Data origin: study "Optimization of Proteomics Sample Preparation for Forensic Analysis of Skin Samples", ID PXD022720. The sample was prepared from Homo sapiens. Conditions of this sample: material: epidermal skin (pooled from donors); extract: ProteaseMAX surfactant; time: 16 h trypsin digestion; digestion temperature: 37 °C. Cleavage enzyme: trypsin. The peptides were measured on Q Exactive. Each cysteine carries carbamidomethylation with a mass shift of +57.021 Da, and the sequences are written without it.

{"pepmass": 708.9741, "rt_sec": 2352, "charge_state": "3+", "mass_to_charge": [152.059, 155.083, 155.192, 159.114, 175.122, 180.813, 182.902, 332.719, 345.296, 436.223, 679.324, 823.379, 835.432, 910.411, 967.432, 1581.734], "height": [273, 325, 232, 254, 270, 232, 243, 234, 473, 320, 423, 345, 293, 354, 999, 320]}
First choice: SGSGQSSSYGPYGSGSGWSSSR (confidence 0.90)
Modifications: none
Formula: C87H125N27O36
Theoretical neutral mass: 2123.8781 Da
Taxon: Homo sapiens
Precursor neutral mass: 2123.900 Da
Cleavage: one end was not made by the enzyme
Order taken from the database: S1-Y12, G15-S16, G17-W18
Peak labels: y10 = 967.432 | y6 = 679.324 | y9 = 910.411 | y8 = 823.379 | GP internal = 155.083 | y4 = 436.223 | y1 = 175.122